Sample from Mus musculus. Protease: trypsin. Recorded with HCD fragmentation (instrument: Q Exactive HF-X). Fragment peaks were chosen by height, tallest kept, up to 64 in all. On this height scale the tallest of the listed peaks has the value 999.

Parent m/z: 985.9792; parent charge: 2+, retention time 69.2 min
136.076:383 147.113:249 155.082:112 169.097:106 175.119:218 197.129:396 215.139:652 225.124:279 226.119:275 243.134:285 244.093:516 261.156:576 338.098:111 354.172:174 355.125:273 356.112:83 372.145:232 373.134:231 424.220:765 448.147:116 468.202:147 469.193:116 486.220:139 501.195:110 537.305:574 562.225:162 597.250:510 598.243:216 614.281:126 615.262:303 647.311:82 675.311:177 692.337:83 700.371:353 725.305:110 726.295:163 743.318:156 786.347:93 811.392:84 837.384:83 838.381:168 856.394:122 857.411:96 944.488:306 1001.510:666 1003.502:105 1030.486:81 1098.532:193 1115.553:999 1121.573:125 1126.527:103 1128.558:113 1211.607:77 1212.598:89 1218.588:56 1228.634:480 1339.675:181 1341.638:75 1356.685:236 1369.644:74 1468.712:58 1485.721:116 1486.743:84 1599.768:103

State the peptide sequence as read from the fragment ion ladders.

Precursor m/z = 985.9792, charge = 2+, neutral mass = 1969.944 Da.

The y series is read from the C-terminus and starts from water plus a proton (19.018):
y1 147.113: +128.095 = K
y2 261.156: +114.043 = N
y3 424.220: +163.064 = Y
y4 537.305: +113.085 = L/I
y5 700.371: +163.066 = Y
y7 944.488: +244.117 = a gap that may be F + P, or L/I + M (this step gives no order)
y8 1001.510: +57.022 = G
y9 1115.553: +114.043 = N
y10 1228.634: +113.081 = L/I
y11 1356.685: +128.051 = Q
y12 1485.721: +129.036 = E
y13 1599.768: +114.047 = N
What is left from the last y ion to MH+: 371.18 = residues left unassigned

b fragments, read from the N-terminus, starting with one proton (1.007):
b2 243.134: +242.127 = a gap that may be E + L/I, or K + N (this step gives no order)
b4 486.220: +243.086 = a gap that may be D + Q, or E + N, or G + W (this step gives no order)
b5 615.262: +129.042 = E
b6 743.318: +128.056 = Q
b7 856.394: +113.076 = L/I

Joining the ladders at b 243.134 and y 1599.768: 129.06 = E

So far the sequence reads [242.127 Da]ENEQLNG[244.117 Da]YLYNK, with masses in place of the unread parts. L = Leu or Ile.

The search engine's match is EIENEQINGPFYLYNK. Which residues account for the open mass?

242.127 = EI (calculated 242.127)
244.117 = PF (calculated 244.121)
The peptide's calculated mass is 1969.942 Da.

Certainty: high
Ions assigned:
1115.553	y9
424.220	y3
1001.510	y8
215.139	a2
261.156	y2
537.305	y4
244.093	int EN
597.250	b5-H2O
1228.634	y10
136.076	Y immonium
700.371	y5
944.488	y7
615.262	b5
243.134	b2
225.124	b2-H2O
355.125	int ENE-H2O
147.113	y1
1356.685	y11
373.134	int ENE
598.243	b5-NH3
1098.532	y9-NH3
1339.675	y11-NH3
726.295	b6-NH3
743.318	b6
486.220	b4
856.394	b7
469.193	b4-NH3
1485.721	y12
155.082	int GP
501.195	int ENEQ
725.305	b6-H2O
1599.768	y13
1211.607	y10-NH3
1468.712	y12-NH3